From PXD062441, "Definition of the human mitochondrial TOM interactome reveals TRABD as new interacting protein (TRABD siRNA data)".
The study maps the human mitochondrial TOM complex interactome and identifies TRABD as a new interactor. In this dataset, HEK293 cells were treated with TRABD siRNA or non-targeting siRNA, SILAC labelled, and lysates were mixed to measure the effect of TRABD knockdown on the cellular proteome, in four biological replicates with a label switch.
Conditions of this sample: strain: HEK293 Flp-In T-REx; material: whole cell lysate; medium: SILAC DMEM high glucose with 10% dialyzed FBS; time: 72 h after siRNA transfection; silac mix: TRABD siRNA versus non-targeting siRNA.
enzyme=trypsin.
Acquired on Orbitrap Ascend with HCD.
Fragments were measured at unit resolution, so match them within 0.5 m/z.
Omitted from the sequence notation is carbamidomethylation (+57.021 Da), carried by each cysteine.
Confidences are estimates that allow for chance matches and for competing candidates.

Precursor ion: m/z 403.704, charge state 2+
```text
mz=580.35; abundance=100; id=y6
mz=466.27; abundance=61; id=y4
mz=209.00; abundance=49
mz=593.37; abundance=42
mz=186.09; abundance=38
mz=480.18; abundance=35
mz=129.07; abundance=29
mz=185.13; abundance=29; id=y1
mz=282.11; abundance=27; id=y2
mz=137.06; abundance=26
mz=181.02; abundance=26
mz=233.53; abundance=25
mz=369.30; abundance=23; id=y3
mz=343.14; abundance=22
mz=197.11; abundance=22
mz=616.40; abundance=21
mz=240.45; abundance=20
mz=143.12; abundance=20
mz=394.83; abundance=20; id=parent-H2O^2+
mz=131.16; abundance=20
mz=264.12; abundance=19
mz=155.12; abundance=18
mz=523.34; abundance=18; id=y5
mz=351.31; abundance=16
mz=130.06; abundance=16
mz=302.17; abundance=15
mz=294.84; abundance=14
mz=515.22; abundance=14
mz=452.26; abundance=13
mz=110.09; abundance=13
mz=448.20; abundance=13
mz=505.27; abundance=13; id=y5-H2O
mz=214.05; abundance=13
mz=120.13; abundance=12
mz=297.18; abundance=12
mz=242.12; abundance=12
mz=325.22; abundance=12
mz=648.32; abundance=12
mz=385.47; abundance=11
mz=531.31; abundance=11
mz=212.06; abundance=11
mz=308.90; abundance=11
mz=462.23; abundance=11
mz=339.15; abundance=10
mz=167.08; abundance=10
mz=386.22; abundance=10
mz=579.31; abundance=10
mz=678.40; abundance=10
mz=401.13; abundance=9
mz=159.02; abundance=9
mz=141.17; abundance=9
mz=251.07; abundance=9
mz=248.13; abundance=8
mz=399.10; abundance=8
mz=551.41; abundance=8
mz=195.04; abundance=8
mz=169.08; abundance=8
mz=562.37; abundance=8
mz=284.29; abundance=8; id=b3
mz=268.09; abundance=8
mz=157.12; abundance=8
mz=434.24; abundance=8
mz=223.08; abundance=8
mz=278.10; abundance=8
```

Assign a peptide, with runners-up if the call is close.
EPGGPSPR(+10)
Reliability: high
Could also be: none in contention